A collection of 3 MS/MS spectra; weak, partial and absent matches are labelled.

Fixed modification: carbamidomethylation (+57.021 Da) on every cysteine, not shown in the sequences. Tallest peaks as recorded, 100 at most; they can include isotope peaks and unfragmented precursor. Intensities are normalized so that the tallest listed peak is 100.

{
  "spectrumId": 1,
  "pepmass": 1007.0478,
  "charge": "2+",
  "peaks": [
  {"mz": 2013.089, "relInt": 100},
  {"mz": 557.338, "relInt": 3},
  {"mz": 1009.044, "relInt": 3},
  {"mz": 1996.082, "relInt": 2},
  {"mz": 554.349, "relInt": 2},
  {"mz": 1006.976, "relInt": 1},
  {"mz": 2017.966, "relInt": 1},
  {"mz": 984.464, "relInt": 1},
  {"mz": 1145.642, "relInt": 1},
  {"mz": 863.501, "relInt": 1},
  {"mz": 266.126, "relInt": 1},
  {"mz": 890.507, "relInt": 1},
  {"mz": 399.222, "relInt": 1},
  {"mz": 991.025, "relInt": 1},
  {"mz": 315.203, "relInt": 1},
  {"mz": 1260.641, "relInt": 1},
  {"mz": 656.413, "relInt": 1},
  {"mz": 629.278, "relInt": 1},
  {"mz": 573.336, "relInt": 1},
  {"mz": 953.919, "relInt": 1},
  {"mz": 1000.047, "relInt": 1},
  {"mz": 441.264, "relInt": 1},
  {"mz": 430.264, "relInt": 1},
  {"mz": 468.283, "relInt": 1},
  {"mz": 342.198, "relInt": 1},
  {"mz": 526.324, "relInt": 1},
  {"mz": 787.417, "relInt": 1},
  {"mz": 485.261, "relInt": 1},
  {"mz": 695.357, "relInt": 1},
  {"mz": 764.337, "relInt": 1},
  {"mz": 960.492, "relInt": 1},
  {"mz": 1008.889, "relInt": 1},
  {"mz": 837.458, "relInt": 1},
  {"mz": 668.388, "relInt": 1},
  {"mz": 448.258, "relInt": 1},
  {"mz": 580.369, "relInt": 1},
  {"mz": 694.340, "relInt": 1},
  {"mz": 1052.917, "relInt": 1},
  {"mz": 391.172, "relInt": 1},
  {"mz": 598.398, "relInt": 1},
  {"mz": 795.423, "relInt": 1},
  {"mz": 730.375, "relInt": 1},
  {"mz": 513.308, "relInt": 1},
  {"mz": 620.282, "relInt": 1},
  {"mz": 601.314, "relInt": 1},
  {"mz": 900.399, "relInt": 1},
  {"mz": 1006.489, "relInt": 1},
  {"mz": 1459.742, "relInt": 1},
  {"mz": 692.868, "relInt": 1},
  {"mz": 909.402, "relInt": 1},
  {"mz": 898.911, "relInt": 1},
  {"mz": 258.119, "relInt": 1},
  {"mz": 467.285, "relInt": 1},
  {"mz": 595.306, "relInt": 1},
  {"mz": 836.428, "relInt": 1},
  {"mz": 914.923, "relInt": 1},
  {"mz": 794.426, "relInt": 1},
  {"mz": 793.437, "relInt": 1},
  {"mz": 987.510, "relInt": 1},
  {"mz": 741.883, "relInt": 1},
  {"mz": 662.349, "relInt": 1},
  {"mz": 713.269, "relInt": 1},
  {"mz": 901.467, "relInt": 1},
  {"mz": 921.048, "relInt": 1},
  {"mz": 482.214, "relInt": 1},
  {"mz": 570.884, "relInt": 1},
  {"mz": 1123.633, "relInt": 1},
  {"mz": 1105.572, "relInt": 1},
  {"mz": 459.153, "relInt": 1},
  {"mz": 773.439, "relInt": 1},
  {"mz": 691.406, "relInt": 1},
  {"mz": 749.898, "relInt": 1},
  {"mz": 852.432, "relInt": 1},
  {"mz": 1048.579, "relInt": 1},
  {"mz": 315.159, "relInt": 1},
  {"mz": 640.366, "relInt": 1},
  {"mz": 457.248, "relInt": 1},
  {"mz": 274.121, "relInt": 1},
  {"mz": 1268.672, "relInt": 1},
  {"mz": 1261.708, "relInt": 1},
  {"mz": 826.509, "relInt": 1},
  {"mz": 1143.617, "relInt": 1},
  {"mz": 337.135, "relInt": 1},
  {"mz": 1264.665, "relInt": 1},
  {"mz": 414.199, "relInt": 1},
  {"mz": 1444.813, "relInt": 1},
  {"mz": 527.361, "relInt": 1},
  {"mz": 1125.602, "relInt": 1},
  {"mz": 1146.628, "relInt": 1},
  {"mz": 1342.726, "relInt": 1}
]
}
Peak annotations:
441.264: b4+
482.214: y3+
554.349: b5+
595.306: y4+
730.375: y13++
795.423: y6+
852.432: y7+
890.507: b8+
1048.579: b10+
1105.572: y10-H2O+
1260.641: y11+
1459.742: y13+
2013.089: prec+
Hits:
- VLLDLAQHASLGSLIFCR (0.60)
Observed mass: 2012.081 Da

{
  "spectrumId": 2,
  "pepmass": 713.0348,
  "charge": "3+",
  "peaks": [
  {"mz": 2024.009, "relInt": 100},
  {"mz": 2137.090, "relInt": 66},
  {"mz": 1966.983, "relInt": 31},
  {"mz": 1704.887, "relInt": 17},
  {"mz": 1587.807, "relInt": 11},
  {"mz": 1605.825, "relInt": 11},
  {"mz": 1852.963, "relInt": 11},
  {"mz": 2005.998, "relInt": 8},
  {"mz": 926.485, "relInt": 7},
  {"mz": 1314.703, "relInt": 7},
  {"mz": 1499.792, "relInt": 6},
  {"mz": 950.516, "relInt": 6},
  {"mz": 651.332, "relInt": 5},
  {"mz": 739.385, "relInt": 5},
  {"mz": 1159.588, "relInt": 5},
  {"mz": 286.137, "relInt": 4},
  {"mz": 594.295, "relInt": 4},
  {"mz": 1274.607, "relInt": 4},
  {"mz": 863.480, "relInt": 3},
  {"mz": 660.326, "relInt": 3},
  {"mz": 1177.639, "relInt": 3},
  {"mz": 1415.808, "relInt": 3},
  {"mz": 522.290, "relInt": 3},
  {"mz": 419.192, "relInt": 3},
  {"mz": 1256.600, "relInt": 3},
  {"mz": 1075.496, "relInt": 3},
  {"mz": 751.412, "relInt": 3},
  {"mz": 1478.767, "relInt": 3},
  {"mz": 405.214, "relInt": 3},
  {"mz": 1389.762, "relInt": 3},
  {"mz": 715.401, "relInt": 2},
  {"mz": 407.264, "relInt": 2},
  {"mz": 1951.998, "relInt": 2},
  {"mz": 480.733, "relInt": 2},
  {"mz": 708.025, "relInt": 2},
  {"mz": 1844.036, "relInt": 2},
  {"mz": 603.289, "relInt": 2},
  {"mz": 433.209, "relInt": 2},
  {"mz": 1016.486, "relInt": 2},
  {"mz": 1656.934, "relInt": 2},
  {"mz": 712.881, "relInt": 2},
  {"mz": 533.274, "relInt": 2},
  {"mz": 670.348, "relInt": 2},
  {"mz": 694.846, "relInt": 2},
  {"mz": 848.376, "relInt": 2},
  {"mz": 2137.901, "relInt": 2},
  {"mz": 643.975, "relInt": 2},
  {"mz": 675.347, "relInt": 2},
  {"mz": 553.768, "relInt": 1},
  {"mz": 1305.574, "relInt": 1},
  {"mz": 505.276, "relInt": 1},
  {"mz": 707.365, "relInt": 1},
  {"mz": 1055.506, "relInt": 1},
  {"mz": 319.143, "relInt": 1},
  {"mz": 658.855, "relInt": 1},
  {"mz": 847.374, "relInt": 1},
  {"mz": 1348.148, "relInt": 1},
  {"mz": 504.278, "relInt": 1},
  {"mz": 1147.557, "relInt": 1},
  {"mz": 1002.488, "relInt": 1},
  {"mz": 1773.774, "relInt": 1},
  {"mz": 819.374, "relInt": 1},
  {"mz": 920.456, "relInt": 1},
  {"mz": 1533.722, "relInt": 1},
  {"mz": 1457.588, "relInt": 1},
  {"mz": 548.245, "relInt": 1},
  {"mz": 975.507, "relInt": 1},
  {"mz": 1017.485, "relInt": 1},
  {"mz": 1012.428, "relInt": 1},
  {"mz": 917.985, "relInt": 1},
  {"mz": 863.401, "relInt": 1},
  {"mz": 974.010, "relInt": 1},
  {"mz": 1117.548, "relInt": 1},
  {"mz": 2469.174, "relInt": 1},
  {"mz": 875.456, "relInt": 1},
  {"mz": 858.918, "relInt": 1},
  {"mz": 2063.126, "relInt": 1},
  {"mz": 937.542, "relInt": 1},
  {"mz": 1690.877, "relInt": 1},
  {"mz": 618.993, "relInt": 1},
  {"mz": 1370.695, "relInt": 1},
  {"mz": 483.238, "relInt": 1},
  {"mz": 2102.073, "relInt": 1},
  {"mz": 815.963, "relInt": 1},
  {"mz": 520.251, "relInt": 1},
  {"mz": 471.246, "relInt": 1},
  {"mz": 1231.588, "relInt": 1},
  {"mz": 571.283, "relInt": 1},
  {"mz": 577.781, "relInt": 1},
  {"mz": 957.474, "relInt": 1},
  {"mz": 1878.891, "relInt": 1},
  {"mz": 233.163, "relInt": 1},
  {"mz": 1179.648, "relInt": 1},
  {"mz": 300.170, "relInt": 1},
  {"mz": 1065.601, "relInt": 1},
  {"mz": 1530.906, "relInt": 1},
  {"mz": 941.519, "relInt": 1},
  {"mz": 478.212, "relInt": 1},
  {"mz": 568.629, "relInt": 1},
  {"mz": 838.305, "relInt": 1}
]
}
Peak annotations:
286.137: b3+
405.214: a4+
407.264: y3+
419.192: int(GDFV)
433.209: b4+
480.733: b8++
504.278: y4-H2O+
522.290: y4+
594.295: b11++
651.332: y5+
660.326: b6+
707.365: prec-NH3+++
739.385: y13++
863.480: y7+
926.485: y16++
950.516: y8+
1177.639: y11+
1256.600: b12-H2O+
1274.607: b12+
1314.703: y12+
1587.807: y14-H2O+
1605.825: y14+
1704.887: y15+
1966.983: y17+
2005.998: y18-H2O+
2024.009: y18+
2137.090: prec+
Hits:
- IGDFVQYHGGISLVEDLFK (0.99)
Mass error: -3.1 ppm
Share of listed intensity explained: 73%
Taxon: Mus musculus
Observed mass: 2136.083 Da

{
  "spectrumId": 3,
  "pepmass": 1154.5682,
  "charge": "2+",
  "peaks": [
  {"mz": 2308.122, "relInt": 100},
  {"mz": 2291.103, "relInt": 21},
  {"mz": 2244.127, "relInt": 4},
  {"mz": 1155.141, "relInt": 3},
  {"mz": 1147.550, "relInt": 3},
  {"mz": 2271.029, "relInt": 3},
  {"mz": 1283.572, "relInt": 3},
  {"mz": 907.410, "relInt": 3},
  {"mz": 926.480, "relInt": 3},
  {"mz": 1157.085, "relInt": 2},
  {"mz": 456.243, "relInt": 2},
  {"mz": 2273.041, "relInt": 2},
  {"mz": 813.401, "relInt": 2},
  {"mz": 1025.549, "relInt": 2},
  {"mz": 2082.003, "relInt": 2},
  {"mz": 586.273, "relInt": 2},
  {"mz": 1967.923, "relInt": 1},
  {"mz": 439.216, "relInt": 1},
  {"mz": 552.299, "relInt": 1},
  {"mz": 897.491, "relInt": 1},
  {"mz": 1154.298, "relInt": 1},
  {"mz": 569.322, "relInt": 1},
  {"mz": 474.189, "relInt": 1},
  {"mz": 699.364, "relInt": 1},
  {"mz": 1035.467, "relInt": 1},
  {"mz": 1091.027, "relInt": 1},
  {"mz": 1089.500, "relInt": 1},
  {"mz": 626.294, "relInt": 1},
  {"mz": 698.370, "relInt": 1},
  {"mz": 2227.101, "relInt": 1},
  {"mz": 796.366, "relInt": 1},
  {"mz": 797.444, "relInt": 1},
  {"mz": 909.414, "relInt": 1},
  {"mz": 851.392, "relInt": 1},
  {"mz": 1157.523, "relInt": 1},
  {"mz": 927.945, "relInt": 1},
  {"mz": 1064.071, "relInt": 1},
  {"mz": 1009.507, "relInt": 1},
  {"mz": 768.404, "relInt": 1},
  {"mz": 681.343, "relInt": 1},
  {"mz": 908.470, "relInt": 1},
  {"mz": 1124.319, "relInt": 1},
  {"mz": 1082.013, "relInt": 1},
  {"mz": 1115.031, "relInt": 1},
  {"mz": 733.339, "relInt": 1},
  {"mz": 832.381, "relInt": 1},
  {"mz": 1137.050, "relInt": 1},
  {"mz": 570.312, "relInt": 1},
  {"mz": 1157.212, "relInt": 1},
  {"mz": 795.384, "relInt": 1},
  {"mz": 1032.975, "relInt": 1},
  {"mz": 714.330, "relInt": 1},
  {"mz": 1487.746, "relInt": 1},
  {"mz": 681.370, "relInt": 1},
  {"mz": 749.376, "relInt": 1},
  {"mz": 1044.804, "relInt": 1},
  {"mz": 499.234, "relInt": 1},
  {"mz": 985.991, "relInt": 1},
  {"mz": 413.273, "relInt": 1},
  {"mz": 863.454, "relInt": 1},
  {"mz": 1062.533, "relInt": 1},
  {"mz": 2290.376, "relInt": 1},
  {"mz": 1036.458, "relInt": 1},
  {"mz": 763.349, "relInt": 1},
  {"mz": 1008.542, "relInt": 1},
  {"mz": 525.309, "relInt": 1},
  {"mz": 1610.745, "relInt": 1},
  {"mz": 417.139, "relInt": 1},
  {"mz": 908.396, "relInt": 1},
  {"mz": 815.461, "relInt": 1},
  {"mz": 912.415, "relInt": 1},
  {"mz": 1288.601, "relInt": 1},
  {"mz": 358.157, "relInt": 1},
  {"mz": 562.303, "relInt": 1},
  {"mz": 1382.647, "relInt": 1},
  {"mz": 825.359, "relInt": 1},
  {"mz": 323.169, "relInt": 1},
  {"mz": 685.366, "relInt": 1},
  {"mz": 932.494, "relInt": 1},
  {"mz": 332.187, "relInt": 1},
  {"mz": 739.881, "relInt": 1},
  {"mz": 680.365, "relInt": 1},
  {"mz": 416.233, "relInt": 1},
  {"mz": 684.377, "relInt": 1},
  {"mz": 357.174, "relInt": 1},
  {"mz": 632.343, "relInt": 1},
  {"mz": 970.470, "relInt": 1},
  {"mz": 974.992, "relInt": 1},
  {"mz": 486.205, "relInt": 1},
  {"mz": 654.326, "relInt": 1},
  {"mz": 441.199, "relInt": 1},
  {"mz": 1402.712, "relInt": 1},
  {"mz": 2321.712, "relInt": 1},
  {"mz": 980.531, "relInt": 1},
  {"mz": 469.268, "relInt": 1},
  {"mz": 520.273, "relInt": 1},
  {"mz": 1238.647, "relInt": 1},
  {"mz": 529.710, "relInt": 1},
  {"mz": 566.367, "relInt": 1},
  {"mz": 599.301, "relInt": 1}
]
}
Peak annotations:
332.187: y3+
439.216: b4-NH3+
456.243: b4+
552.299: b5-NH3+
569.322: b5+
626.294: y5+
680.365: b6-H2O+
681.343: b6-NH3+
698.370: b6+
763.349: y6+
795.384: b7-H2O+
796.366: b7-NH3+
813.401: b7+
832.381: y7-H2O+
907.410: y8+
908.470: b8-H2O+
926.480: b8+
1025.549: b9+
1035.467: y9+
1082.013: y19-NH3++
1283.572: y11+
1382.647: y12+
1610.745: y14+
1967.923: y17+
2308.122: prec+
Hits:
- QVLDLEDLVFTQGSHFM[+15.9949]ANK (0.90)
Mass error: +0.6 ppm
Share of listed intensity explained: 64%
Taxon: Mus musculus
Observed mass: 2307.122 Da

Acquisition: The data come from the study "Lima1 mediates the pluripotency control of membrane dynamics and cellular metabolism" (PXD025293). The sample material stems from Mus musculus. The digestion used trypsin. Measured on timsTOF Pro. Note that fragments of known charge are reported as if singly charged.